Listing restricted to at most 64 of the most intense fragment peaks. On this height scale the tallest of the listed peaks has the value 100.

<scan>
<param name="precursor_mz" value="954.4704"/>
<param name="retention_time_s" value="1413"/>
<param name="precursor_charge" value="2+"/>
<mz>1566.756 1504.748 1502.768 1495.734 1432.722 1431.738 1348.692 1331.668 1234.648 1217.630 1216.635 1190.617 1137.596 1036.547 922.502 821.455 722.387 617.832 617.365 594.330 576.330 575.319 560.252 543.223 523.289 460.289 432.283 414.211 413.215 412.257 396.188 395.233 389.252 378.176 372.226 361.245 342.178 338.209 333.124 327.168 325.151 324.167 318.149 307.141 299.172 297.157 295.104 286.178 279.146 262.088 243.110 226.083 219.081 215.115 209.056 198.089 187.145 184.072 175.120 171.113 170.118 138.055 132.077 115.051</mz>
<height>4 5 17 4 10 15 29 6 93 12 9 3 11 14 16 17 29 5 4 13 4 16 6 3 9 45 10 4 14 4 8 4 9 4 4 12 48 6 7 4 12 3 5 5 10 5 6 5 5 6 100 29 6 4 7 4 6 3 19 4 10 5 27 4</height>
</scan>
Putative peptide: NQVAM[+15.9949]NPTNTVFDAK[+86.0368]R (90%)
Modifications: oxidation on M5 and hydroxyisobutyrylation on K15; Share of listed intensity explained: 76%; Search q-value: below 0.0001; Measured neutral mass: 1906.926 Da
Explained peaks: 175.120 y(1) +R | 389.252 y(2) +K[+86.0368] | 460.289 y(3) +A | 575.319 y(4) +D | 722.387 y(5) +F | 821.455 y(6) +V | 922.502 y(7) +T | 1036.547 y(8) +N | 1137.596 y(9) +T | 1234.648 y(10) +P | 617.832 y(10)++ | 1348.692 y(11) +N | 1495.734 y(12) +M[+15.9949] | 1566.756 y(13) +A | 243.110 b(2) +NQ | 342.178 b(3) +V | 413.215 b(4) +A | 560.252 b(5) +M[+15.9949] | 372.226 y(2)-NH3 | 1216.635 y(10)-H2O | 1217.630 y(10)-NH3 | 1331.668 y(11)-NH3 | 1502.768 y(13)-CH4SO | 226.083 b(2)-NH3 | 324.167 b(3)-H2O | 325.151 b(3)-NH3 | 396.188 b(4)-NH3 | 543.223 b(5)-NH3 | 215.115 a(2) | 171.113 int. VA | 219.081 int. AM[+15.9949] | 262.088 int. M[+15.9949]N | 286.178 int. AK[+86.0368] | 299.172 int. QVA | 318.149 int. VAM[+15.9949] | 333.124 int. AM[+15.9949]N

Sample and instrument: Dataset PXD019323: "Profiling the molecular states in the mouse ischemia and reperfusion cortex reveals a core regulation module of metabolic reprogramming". Origin (species): Mus musculus. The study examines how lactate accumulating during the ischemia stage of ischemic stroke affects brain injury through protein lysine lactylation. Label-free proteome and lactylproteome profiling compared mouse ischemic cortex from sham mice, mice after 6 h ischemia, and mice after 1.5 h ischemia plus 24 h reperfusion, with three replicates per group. Peptides were produced with trypsin as the protease. Spectra from Q Exactive Plus, fragmentation method HCD.